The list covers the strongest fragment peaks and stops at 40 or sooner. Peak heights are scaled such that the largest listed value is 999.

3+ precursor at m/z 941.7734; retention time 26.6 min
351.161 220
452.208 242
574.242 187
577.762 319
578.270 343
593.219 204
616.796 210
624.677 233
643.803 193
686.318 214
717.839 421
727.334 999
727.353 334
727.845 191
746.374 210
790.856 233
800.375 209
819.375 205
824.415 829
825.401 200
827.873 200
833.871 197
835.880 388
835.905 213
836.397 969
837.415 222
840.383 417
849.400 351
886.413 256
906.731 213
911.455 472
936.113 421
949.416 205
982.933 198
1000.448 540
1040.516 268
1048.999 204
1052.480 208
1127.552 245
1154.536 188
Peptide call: ATGSTHTAPPMTPTTSGTSQSPSSFSTAK
Conf.: 90%
Mods: none
Elemental formula: C117H187N33O46S
Bond coverage: 8 of 28
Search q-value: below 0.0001
Protein match: Mucin-6 (MUC6, Q6W4X9)
Position in protein: 1885-1913
Species: Homo sapiens
Observed mass: 2822.298 Da
Stretches of unproven order: A1-A8, P9-M11, P13-T15, S16-T18, S19-Q20, S23-K29
What each peak is: 727.353 (y7) | 824.415 (y8) | 911.455 (y9) | 686.318 (y14²⁺) | 835.905 (y17²⁺) | 886.413 (y18²⁺) | 727.334 (b8) | 1052.480 (b11) | 849.400 (b18²⁺) | 1000.448 (b21²⁺) | 1048.999 (b22²⁺) | 727.845 (y15-H2O²⁺) | 616.796 (b13-H2O²⁺) | 717.839 (b15-H2O²⁺) | 840.383 (b18-H2O²⁺) | 936.113 (precursor-NH3³⁺)

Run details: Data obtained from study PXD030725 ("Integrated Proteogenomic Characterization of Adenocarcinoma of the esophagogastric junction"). This sample is of Homo sapiens origin. The sample: material: esophagogastric junction tissue. The enzyme used for digestion was trypsin. Source instrument: autoflex.